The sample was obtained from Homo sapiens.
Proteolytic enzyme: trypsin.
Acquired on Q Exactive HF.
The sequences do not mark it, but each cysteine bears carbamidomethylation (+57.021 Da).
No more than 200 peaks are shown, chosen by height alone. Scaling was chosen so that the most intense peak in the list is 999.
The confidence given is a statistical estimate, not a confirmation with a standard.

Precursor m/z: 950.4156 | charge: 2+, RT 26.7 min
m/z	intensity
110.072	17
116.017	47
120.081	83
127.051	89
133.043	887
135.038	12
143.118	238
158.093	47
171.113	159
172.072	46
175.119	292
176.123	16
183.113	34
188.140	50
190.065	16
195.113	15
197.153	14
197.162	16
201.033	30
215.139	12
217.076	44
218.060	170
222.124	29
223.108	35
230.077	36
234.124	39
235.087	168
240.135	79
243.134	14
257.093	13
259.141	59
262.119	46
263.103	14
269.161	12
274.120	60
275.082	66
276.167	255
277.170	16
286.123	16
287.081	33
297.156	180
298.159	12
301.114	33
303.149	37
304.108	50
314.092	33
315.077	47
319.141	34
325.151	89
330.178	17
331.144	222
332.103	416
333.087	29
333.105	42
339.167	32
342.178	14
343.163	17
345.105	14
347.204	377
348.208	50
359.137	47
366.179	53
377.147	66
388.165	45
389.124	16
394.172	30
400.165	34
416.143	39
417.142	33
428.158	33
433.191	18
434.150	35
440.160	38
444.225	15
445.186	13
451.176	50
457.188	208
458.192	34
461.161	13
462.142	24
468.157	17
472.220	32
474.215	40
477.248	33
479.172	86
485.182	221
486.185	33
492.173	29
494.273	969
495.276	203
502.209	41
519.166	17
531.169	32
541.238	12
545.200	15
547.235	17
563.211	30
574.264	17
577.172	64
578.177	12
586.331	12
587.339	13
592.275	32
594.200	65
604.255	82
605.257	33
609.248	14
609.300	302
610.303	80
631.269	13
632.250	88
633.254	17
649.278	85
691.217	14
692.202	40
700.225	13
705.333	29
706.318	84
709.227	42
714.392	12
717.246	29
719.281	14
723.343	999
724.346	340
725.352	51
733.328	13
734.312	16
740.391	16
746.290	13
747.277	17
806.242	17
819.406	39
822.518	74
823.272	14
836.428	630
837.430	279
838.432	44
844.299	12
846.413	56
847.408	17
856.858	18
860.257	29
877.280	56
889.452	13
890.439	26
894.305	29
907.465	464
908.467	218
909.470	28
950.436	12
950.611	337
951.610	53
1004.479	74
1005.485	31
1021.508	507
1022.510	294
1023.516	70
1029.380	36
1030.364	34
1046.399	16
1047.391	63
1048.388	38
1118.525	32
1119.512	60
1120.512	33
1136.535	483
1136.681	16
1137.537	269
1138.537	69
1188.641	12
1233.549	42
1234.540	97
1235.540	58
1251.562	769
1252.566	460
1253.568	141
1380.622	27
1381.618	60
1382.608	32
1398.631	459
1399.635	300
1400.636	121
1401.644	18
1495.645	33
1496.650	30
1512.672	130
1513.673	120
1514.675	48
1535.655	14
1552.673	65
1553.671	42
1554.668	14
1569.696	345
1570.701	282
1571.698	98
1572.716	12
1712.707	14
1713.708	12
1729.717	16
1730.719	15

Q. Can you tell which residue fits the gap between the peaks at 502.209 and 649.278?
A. Spacing 147.069 -> phenylalanine (F), residue mass 147.068.

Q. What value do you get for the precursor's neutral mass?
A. That works out to 1898.817 Da: (m/z − 1.00728) × 2.

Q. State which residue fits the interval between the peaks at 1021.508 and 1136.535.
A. Gap 115.027: aspartate (D), residue mass 115.027.

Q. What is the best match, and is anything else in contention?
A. GLCGNFDDNAINDFATR (99%)

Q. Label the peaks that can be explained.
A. 120.08 immonium F, 133.04 immonium C(cam), 143.12 a2, 158.09 y1-NH3, 171.11 b2, 172.07 int. GN, 175.12 y1, 176.12 y1 M+1, 190.07 int. CG-CO, 218.06 int. CG, 230.08 int. DN, 234.12 int. NF-CO, 259.14 y2-NH3, 262.12 int. NF, 263.10 int. FD, 274.12 int. LC, 276.17 y2, 277.17 y2 M+1, 301.11 int. DNA, 303.15 a3, 319.14 int. GNF, 330.18 y3-NH3, 331.14 b3, 332.10 int. CGN, 333.11 int. CGN M+1, 343.16 int. IND, 345.11 int. DDN, 347.20 y3, 348.21 y3 M+1, 377.15 int. NFD, 388.17 b4, 416.14 int. DDNA, 445.19 int. LCGN, 474.22 a5, 477.25 y4-NH3, 479.17 int. CGNF, 485.18 b5-NH3, 486.19 b5-NH3 M+1, 492.17 int. NFDD, 494.27 y4, 495.28 y4 M+1, 502.21 b5, 592.28 y5-NH3, 609.30 y5, 610.30 y5 M+1, 631.27 b6-H2O, 632.25 b6-NH3, 633.25 b6-NH3 M+1, 649.28 b6, 705.33 y6-H2O, 706.32 y6-NH3, 723.34 y6, 724.35 y6 M+1, 725.35 y6 M+2, 746.29 b7-H2O, 747.28 b7-NH3, 819.41 y7-NH3, 836.43 y7, 837.43 y7 M+1, 838.43 y7 M+2, 856.86 y15-NH3^2, 889.45 y8-H2O, 890.44 y8-NH3, 907.47 y8, 908.47 y8 M+1, 909.47 y8 M+2, 1004.48 y9-NH3, 1005.49 y9-NH3 M+1, 1021.51 y9, 1022.51 y9 M+1, 1023.52 y9 M+2, 1046.40 b10-H2O, 1047.39 b10-NH3, 1048.39 b10-NH3 M+1, 1118.53 y10-H2O, 1119.51 y10-NH3, 1120.51 y10-NH3 M+1, 1136.54 y10, 1137.54 y10 M+1, 1138.54 y10 M+2, 1233.55 y11-H2O, 1234.54 y11-NH3, 1235.54 y11-NH3 M+1, 1251.56 y11, 1252.57 y11 M+1, 1253.57 y11 M+2, 1380.62 y12-H2O, 1398.63 y12, 1399.64 y12 M+1, 1400.64 y12 M+2, 1401.64 y12 M+3, 1495.65 y13-NH3, 1496.65 y13-NH3 M+1, 1512.67 y13, 1513.67 y13 M+1, 1514.68 y13 M+2, 1552.67 y14-NH3, 1553.67 y14-NH3 M+1, 1554.67 y14-NH3 M+2, 1569.70 y14, 1570.70 y14 M+1, 1571.70 y14 M+2, 1712.71 y15-NH3, 1713.71 y15-NH3 M+1, 1729.72 y15, 1730.72 y15 M+1

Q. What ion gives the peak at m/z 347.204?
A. Ion: y3. m/z: 347.204. Corresponds to the last 3 residues (ATR), charge 1+.

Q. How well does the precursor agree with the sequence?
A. m/z (calc) = 950.4181; error = -2.7 ppm.

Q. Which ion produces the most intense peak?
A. The signal at m/z 723.343 is annotated y6: the last 6 residues (NDFATR), charge 1+.